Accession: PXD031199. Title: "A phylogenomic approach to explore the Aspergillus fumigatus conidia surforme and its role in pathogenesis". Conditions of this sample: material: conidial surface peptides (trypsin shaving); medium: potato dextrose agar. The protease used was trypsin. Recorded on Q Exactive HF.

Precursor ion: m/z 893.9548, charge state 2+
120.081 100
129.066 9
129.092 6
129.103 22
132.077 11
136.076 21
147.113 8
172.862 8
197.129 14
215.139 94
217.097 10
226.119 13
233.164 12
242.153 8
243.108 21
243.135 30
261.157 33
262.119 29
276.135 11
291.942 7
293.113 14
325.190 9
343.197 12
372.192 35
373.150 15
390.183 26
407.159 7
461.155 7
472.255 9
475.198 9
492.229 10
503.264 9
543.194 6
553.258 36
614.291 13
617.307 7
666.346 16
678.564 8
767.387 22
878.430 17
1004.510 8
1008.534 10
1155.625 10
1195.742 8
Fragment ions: F immonium at 120.081, y1-H2O at 129.103, Y immonium at 136.076, y1 at 147.113, a2 at 215.139, int NQ at 243.108, b2 at 243.135, y2 at 261.157, int FN at 262.119, int QF at 276.135, int YE at 293.113, int IQT at 343.197, b3-H2O at 372.192, int YEN at 407.159, int IFNQ at 503.264, y4 at 553.258, b5-H2O at 614.291, y5 at 666.346, y6 at 767.387, y7-NH3 at 878.430, y8 at 1008.534, y9 at 1155.625
Likeliest peptide: EIFNQFIQTLYENK
Est. probability: 99%
PTMs: none
Formula: C83H123N19O25
Theoretical neutral mass: 1785.8938 Da
Precursor error: +0.7 ppm
Share of listed intensity explained: 72%
Bonds covered: 8 of 13
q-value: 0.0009